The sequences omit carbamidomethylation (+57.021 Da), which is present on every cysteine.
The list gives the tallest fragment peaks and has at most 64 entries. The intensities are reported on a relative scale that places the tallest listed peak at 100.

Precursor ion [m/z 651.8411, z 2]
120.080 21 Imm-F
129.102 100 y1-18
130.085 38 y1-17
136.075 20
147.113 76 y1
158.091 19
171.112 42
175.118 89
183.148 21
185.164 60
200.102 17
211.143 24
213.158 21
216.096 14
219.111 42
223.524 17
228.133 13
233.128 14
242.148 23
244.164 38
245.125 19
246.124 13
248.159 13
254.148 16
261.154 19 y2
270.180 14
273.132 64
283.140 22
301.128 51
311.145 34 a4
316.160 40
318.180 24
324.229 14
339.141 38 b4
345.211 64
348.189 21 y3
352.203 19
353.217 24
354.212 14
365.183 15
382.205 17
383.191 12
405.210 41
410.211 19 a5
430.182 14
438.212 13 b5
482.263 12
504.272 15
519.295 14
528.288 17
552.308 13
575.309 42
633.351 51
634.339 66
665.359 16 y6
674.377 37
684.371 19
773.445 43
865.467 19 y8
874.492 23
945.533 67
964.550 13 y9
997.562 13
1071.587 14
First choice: GSGHVTVFGLSNK (fairly high)
Chemical formula: C57H91N17O18; Calculated mass: 1301.6728 Da; Precursor error: -4.0 ppm; Explained intensity: 23%; Bonds covered: 6 of 12; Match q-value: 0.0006; Protein: Cysteine-rich hydrophobic domain-containing protein 2 (Chic2, Q9D9G3); Residues: 34-46; Neutral mass: 1301.668 Da; Order not shown by the fragments: G1-H4, T6-V7, F8-L10

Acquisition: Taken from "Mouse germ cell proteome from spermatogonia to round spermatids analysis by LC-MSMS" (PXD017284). The sample was obtained from Mus musculus. The sample: material: male germ cells; fraction: fraction 5. The digesting enzyme was trypsin. How were the spectra acquired? On Q Exactive HF, using HCD.